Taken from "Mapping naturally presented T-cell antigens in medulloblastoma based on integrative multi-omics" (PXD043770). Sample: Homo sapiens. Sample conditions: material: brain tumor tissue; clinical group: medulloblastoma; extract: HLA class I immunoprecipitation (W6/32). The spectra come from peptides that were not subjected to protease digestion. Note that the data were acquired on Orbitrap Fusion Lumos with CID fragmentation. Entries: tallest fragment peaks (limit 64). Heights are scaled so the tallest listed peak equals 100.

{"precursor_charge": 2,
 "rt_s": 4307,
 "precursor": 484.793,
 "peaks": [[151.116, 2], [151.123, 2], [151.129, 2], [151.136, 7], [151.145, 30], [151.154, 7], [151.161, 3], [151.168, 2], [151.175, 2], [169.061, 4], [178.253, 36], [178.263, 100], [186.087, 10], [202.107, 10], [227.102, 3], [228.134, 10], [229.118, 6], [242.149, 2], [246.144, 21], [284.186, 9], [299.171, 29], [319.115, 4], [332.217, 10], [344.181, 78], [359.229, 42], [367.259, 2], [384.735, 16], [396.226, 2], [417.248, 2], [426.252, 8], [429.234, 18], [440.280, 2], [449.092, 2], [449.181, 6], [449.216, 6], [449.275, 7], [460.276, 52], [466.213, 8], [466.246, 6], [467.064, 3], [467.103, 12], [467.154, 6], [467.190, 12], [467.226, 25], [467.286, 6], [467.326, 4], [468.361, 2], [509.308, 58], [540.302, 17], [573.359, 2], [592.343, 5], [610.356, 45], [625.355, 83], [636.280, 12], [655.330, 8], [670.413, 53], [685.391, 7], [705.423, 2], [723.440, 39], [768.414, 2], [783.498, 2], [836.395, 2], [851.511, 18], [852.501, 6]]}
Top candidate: GQLPITIQV, very high, 99%
Chemical formula: C44H77N11O13 | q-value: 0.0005 | Taxon: Homo sapiens
Fragment annotation: 246.144 [y2]; 359.229 [y3]; 460.276 [y4]; 573.359 [y5]; 670.413 [y6]; 783.498 [y7]; 186.087 [b2]; 299.171 [b3]; 396.226 [b4]; 509.308 [b5]; 610.356 [b6]; 723.440 [b7]; 228.134 [y2-H2O]; 229.118 [y2-NH3]; 169.061 [b2-NH3]; 592.343 [b6-H2O]; 705.423 [b7-H2O]
Likely interfering peptide: SLLDPVPEV/2 at m/z 484.77, with 344.181 [y3]; 429.234 [b4]; 540.302 [y5]; 625.355 [b6]; 655.330 [y6]; 768.414 [y7]